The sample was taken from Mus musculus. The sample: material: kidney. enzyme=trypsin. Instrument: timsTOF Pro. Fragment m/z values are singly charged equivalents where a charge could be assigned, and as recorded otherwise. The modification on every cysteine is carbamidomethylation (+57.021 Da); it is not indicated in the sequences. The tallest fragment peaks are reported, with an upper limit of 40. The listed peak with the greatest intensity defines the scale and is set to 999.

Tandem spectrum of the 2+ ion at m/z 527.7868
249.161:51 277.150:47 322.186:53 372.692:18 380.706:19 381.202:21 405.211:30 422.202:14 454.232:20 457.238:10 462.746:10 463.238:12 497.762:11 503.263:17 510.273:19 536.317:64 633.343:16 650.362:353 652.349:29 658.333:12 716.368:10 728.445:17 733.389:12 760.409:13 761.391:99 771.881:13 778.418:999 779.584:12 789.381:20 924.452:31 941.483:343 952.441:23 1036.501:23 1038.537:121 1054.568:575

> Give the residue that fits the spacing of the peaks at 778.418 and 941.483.
The gap amounts to 163.065; the matching residue is tyrosine (Y) at residue mass 163.063.

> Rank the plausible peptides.
1. LYQNK[hydroxyisobutyryl]FR (0.90)

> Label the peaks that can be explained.
249.161 a(2); 277.150 b(2); 322.186 y(2); 381.202 y(5)-NH3 2+; 405.211 b(3); 457.238 int. QNK[hydroxyisobutyryl]; 536.317 y(3); 633.343 y(4)-NH3; 650.362 y(4); 716.368 b(5)-NH3; 733.389 b(5); 761.391 y(5)-NH3; 778.418 y(5); 924.452 y(6)-NH3; 941.483 y(6); 1054.568 prec

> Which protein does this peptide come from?
Collagen alpha-3(VI) chain (Col6a3, E9PWQ3), residues 1929 to 1935.

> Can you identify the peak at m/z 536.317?
m/z 536.317 is identified as y(3), representing the last 3 residues (KFR), charge 1+.